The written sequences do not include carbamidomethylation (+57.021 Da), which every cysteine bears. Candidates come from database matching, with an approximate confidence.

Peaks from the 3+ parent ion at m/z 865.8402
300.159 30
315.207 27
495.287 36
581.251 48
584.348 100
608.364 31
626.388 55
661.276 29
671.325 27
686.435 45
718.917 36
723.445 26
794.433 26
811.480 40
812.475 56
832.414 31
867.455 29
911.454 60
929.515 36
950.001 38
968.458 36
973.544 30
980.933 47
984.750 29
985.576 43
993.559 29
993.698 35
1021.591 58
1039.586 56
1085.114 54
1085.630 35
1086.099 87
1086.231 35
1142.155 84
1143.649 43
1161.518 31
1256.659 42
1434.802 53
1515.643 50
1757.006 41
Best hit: LSILQALTAHLPLGQEVNLPQLAR
Match confidence: 90%
Molecular formula: C117H199N33O33; Explained intensity: 27%; Bonds covered: 6 of 23; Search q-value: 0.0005; Source protein: Peroxisomal ATPase PEX6 (Pex6, Q99LC9); Species: Mus musculus; Order taken from the database: L1-L4, Q5-A6, L7-L11, P12-Q15, E16-V17, N18-L19, P20-R24
Identified fragments:
584.348,y5
626.388,b6
811.480,y7
985.576,y18²⁺
1021.591,y9-H2O
1039.586,y9
1085.114,y20²⁺
1434.802,y13

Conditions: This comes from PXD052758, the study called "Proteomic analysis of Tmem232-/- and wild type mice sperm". Sample: Mus musculus. Sperm lysed in 8 M urea with protease inhibitors, sonicated, BCA-quantified, trypsin-digested, TMT-labelled; UPLC coupled to timsTOF Pro; MaxQuant search against UniProt mouse. Conditions of this sample: material: sperm from caudal epididymis; time: 8 weeks old; multiplexed genotypes: Tmem232 knockout and wild type. Proteolysis: trypsin. Tandem mass spectra were obtained on timsTOF Pro. The peak lists were processed by MaxQuant, which moves fragments of known charge to their 1+ m/z.